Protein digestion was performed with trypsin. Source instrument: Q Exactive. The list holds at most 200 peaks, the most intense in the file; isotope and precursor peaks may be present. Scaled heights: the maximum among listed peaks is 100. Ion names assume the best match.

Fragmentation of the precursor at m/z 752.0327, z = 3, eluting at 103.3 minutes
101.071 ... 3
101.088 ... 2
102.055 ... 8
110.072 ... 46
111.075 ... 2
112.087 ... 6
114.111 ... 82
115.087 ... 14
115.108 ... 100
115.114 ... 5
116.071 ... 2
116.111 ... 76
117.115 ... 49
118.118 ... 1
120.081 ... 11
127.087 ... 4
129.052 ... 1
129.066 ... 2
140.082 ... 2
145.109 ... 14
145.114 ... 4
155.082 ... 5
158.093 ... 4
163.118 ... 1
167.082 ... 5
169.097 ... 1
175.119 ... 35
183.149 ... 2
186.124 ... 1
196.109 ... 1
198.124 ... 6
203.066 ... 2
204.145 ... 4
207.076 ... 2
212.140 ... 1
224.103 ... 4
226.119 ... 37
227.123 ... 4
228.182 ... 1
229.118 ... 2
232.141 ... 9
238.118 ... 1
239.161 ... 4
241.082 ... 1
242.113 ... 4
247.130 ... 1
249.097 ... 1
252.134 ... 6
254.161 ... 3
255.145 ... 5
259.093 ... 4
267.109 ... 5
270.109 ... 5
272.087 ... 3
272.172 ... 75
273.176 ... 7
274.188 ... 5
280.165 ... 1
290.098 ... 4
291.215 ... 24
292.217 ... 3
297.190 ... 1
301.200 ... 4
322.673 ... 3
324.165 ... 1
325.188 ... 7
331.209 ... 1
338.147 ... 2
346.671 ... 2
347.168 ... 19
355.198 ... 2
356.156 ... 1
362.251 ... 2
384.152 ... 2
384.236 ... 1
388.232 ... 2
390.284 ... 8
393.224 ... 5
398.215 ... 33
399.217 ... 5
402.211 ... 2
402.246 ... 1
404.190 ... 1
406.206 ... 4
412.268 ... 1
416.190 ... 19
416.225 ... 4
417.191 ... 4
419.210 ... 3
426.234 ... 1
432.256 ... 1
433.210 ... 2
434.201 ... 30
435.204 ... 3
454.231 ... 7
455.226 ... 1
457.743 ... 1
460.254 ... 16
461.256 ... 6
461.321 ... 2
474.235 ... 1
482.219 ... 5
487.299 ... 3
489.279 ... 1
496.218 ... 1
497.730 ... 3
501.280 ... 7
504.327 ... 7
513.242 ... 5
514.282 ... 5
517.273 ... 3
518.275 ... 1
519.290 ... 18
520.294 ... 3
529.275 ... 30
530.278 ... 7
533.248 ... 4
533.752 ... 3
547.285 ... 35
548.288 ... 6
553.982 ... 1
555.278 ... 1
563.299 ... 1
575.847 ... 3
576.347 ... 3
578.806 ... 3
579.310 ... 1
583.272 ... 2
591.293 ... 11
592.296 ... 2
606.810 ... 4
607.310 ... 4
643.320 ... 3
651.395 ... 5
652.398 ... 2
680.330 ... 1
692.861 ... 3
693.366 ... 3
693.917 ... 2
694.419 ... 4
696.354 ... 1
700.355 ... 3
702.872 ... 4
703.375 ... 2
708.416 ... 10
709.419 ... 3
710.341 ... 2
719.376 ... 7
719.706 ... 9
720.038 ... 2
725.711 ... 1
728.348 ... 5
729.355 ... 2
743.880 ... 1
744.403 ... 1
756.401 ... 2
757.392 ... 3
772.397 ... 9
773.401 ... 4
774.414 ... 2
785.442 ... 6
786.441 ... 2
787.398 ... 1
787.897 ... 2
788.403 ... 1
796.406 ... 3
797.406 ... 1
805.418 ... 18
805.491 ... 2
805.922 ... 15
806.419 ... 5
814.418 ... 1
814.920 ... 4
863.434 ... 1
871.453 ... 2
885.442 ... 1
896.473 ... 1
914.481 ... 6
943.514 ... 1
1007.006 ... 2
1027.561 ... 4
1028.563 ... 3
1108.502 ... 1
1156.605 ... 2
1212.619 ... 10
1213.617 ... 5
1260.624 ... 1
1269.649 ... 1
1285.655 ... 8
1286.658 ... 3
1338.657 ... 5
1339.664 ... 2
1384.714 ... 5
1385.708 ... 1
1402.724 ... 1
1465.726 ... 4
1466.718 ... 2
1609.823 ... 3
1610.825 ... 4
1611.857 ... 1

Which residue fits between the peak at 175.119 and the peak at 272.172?
It works out to 97.053, which fits proline (P) (residue mass 97.053).

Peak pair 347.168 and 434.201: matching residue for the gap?
The distance between the peaks is 87.033, which fits the residue mass of serine (S), 87.032.

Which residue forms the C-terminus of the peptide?
Residue: arginine (R).

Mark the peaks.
[(175.119, "y1 +R"), (272.172, "y2 +P"), (232.141, "b1 +[iTRAQ4plex]-S"), (347.168, "b2 +D"), (434.201, "b3 +S"), (547.285, "b4 +L"), (772.397, "b6 +PQ"), (158.093, "y1-NH3"), (254.161, "y2-H2O"), (255.145, "y2-NH3"), (398.215, "y4-H3PO4"), (513.242, "y5-H3PO4"), (785.442, "y6-H3PO4"), (393.224, "y6-H3PO4 2+"), (433.210, "y6-H2O 2+"), (914.481, "y7-H3PO4"), (457.743, "y7-H3PO4 2+"), (497.730, "y7-H2O 2+"), (1027.561, "y8-H3PO4"), (514.282, "y8-H3PO4 2+"), (1156.605, "y9-H3PO4"), (578.806, "y9-H3PO4 2+"), (1285.655, "y10-H3PO4"), (1384.714, "y11-H3PO4"), (692.861, "y11-H3PO4 2+"), (1609.823, "y13-H3PO4"), (805.418, "y13-H3PO4 2+"), (416.190, "b3-H2O"), (529.275, "b4-H2O"), (204.145, "a1"), (406.206, "a3"), (519.290, "a4"), (744.403, "a6"), (719.376, "precursor-H3PO4 3+"), (198.124, "internal PQ-CO"), (203.066, "internal DS"), (226.119, "internal PQ"), (229.118, "internal VE"), (241.082, "internal EE-H2O"), (259.093, "internal EE"), (325.188, "internal PQV"), (384.236, "internal EK[iTRAQ4plex]-H2O"), (388.232, "internal K[iTRAQ4plex]D"), (402.246, "internal EK[iTRAQ4plex]"), (426.234, "internal SLPQ"), (454.231, "internal PQVE"), (517.273, "internal EK[iTRAQ4plex]D"), (583.272, "internal PQVEE"), (696.354, "internal PQVEEL"), (101.071, "Imm-Q"), (102.055, "Imm-E"), (112.087, "Imm-R-NH3"), (145.109, "cleaved tag"), (114.111, "reporter"), (115.108, "reporter"), (115.114, "reporter"), (116.111, "reporter"), (117.115, "reporter"), (118.118, "reporter iso1"), (227.123, "internal PQ iso1"), (273.176, "y2 iso1"), (399.217, "y4-H3PO4 iso1"), (417.191, "b3-H2O iso1"), (435.204, "b3 iso1"), (518.275, "internal EK[iTRAQ4plex]D iso1"), (520.294, "a4 iso1"), (530.278, "b4-H2O iso1"), (548.288, "b4 iso1"), (579.310, "y9-H3PO4 2+ iso1"), (693.366, "y11-H3PO4 2+ iso1"), (719.706, "precursor-H3PO4 3+ iso1"), (720.038, "precursor-H3PO4 3+ iso2"), (773.401, "b6 iso1"), (786.441, "y6-H3PO4 iso1"), (805.922, "y13-H3PO4 2+ iso1"), (806.419, "y13-H3PO4 2+ iso2"), (1028.563, "y8-H3PO4 iso1"), (1286.658, "y10-H3PO4 iso1"), (1385.708, "y11-H3PO4 iso1"), (1610.825, "y13-H3PO4 iso1")]

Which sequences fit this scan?
[iTRAQ4plex]-SDSLPQVEELEK[iTRAQ4plex]DGS[Phospho]PR 0.99

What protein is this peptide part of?
Protein phosphatase Slingshot homolog 1 (Ssh1, Q76I79), residues 583 to 599.

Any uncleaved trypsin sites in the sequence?
1 altogether: after K12.